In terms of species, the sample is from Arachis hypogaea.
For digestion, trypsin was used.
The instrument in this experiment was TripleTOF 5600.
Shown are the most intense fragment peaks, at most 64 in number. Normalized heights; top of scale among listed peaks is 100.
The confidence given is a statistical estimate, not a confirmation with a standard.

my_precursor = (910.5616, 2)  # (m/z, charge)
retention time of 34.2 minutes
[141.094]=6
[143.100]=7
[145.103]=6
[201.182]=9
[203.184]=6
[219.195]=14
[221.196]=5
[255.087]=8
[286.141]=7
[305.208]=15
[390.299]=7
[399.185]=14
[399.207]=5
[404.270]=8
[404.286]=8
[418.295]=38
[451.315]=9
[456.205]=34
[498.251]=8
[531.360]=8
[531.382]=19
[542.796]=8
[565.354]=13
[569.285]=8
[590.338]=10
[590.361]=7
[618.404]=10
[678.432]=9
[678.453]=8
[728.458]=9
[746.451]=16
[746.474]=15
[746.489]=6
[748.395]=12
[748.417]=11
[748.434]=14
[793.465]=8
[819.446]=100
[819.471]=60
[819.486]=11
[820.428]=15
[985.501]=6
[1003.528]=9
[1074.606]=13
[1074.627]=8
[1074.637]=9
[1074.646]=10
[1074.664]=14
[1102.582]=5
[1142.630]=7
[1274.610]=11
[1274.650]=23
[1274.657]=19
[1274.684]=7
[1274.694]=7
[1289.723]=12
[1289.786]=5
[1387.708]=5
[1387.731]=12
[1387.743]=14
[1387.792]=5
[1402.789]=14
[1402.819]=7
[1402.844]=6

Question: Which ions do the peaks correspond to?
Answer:
451.32	y1+
565.35	y3+
678.45	y4+
793.47	y5+
1074.65	y8+
1289.72	y10+
1402.82	y11+
418.30	b1+
531.38	b2+
618.40	b3+
746.47	b4+
728.46	b4-H2O+
390.30	a1+

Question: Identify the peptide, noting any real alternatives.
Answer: [iTRAQ8plex]-ILSQPLADIGGK[iTRAQ8plex] [99%]

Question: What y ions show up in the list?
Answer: y1, y3, y4, y5, y8, y10 and y11.

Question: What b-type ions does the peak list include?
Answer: b1, b2, b3 and b4.

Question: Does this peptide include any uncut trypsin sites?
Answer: Zero.